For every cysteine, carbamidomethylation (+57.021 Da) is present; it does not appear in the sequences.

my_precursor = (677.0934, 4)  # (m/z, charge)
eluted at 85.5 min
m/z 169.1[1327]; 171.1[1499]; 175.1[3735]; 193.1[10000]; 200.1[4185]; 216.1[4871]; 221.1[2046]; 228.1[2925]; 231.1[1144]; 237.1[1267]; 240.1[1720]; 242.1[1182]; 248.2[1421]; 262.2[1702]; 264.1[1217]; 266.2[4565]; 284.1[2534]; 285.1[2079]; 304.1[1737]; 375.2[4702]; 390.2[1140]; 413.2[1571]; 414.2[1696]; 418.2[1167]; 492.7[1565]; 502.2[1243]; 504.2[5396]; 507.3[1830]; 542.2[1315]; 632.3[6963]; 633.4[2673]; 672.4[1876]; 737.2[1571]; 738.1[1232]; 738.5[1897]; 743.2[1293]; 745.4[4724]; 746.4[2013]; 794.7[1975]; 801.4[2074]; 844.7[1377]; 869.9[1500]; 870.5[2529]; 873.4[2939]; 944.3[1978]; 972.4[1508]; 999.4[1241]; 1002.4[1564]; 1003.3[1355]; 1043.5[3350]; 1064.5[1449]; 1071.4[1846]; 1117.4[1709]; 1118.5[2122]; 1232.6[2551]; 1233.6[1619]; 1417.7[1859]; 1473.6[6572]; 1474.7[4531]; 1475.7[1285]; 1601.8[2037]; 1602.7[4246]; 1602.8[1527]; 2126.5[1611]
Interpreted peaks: 175.1 -> y1; 375.2 -> y3; 504.2 -> y4; 632.3 -> y5; 745.4 -> y6; 873.4 -> y7; 1002.4 -> y8; 502.2 -> y8²⁺; 1117.4 -> y9; 1601.8 -> y14; 801.4 -> y14²⁺; 870.5 -> y15²⁺; 1064.5 -> y18²⁺; 200.1 -> b3; 794.7 -> b15²⁺; 844.7 -> b23³⁺; 737.2 -> y13²⁺ or b14²⁺; 972.4 -> b18-NH3²⁺ or b18-H2O²⁺; 999.4 -> y17-NH3²⁺ or y17-H2O²⁺; 1232.6 -> y10 or b11; 1473.6 -> b14 or y13; 633.4 -> y5 iso1; 746.4 -> y6 iso1
Proposed sequence: AAGYTNIEFHKGALDDEQLKESIR
Match probability: 0.99
Mods: none | Calculated mass: 2704.3457 Da | Precursor mass error: -0.4 ppm | Intensity explained: 43% | Bond coverage: 12 of 23 | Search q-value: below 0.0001 | From protein: D-3-phosphoglycerate dehydrogenase (serA, P0A9T2) | Protein's organism: Escherichia coli | Residues whose order the peaks leave open: A1-G3, Y4-N6, I7-F9, K11-D15, S22-I23

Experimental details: The analysed material came from Escherichia coli. The sample: material: cells. enzyme=trypsin. MS/MS acquired on Orbitrap Fusion Lumos. Fragments were measured at unit resolution, so match them within 0.5 m/z.